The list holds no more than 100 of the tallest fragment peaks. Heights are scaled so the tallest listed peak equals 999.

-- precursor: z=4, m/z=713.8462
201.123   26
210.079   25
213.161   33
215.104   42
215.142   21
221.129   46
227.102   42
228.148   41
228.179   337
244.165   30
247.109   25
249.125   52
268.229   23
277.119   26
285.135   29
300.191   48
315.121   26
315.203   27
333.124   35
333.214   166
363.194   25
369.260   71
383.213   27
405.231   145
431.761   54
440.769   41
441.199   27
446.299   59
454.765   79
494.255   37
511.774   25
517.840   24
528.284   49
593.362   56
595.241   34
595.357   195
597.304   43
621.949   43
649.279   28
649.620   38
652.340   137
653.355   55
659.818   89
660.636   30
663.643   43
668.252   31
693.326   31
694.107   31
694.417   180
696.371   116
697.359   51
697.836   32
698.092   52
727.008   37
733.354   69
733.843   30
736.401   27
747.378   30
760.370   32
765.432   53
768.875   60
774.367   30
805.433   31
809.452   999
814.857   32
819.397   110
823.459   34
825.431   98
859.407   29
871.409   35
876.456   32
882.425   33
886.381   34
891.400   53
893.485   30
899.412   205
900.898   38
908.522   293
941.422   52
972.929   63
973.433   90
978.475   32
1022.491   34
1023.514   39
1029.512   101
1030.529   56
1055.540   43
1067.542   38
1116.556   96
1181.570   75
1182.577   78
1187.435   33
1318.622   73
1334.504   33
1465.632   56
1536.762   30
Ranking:
#1 LVRPEVDVM(ox)C(cam)TAFHDNEETFLK(cm)K 0.70
#2 LVRPEVDVM(ox)C(cam)TAFHDNEETFLKK(cm) 0.05
These differ only in where the modification sits.
Fragment annotation, taking the likeliest candidate: y2 (333.21) | y3 (446.30) | y4 (593.36) | y6 (823.46) | y9 (1181.57) | y10 (1318.62) | y10^2+ (659.82) | y11^2+ (733.35) | y12^2+ (768.88) | y13^2+ (819.40) | y14^2+ (899.41) | y15^2+ (972.93) | b2 (213.16) | b3 (369.26) | b5 (595.36) | b7 (809.45) | b7^2+ (405.23) | b8 (908.52) | b8^2+ (454.77) | b9^2+ (528.28) | y2-18 (315.20) | y3-17^2+ (215.14) | internal-VD (215.10) | internal-TF-28 (221.13) | internal-PE (227.10) | internal-TF (249.13) | internal-FH (285.14) | internal-LK(cm) (300.19) | internal-C(cam)TA (333.12) | internal-PEVD (441.20) | y15^2+ 13C (973.43) | y9 13C (1182.58)

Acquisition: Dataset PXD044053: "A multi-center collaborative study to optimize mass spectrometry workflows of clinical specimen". The sample under study is from Homo sapiens. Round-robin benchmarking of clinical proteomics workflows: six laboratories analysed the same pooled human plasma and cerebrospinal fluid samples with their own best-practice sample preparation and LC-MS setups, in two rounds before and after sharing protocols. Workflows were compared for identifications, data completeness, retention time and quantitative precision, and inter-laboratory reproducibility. Enzymatic digestion was performed using trypsin. Method used for fragmentation: HCD.